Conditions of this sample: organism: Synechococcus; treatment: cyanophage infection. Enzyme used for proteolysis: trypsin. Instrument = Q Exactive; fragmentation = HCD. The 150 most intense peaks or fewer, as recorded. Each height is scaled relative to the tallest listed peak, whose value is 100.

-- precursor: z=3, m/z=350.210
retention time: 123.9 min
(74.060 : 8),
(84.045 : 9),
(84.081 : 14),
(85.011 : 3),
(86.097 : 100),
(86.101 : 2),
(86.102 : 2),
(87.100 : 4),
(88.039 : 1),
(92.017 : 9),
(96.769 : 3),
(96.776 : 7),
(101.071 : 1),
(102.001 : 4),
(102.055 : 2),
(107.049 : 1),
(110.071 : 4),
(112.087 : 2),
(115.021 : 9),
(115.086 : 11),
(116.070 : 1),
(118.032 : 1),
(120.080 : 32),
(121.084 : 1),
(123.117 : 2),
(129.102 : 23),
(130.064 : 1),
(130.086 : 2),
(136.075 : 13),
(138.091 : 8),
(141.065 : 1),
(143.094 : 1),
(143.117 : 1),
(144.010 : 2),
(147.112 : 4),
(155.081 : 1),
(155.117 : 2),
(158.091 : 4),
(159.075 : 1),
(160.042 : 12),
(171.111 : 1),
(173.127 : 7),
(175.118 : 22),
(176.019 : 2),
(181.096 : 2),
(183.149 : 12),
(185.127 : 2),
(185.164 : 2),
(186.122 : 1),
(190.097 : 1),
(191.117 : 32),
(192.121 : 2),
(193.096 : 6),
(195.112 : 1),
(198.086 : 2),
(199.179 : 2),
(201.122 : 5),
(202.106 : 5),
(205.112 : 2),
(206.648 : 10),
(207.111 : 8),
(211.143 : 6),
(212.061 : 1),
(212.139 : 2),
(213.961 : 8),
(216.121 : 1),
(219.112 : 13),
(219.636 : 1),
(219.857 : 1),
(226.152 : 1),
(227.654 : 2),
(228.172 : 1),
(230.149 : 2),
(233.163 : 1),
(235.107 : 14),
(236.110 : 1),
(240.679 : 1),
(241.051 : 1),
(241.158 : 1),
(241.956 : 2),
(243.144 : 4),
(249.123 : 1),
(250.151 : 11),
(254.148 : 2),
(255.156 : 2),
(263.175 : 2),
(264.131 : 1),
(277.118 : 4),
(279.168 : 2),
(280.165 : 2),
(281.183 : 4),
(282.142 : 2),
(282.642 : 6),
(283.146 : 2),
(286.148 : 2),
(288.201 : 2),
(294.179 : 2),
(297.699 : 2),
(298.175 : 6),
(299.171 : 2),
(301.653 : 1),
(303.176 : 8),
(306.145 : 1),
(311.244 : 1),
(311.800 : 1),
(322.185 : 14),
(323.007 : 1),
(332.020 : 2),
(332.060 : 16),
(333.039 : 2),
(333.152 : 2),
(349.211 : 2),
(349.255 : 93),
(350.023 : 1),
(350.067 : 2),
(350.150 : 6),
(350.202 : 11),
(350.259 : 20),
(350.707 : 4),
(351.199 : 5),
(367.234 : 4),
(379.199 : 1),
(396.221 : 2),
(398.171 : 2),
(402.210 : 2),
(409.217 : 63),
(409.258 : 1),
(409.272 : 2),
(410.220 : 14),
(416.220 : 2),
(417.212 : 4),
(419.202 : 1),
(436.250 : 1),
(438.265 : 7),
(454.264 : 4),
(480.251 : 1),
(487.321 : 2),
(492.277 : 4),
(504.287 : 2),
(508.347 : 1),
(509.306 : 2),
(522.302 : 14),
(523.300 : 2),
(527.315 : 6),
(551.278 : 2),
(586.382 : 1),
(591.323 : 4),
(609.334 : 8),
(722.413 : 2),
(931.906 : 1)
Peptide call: TKPLSLSFR
Certainty: 99%
Residues whose order the peaks leave open: T1-K2
Fragment assignments: 175.118 y1, 322.185 y2, 409.217 y3, 205.112 y3++, 522.302 y4, 609.334 y5, 722.413 y6, 230.149 b2, 527.315 b5, 158.091 y1-NH3, 504.287 y4-H2O, 591.323 y5-H2O, 212.139 b2-H2O, 509.306 b5-H2O, 255.156 b5-H2O++, 74.060 a1, 173.127 internal-LS-CO, 183.149 internal-PL-CO, 201.122 internal-LS, 207.111 internal-SF-CO, 211.143 internal-PL, 226.152 internal-KP, 235.107 internal-SF, 280.165 internal-PLS-H2O, 298.175 internal-PLS, 84.081 imm K-NH3, 86.097 imm L/I, 112.087 imm R-NH3, 120.080 imm F, 87.100 imm L/I M+1, 121.084 imm F M+1, 236.110 internal-SF M+1, 410.220 y3 M+1, 523.300 y4 M+1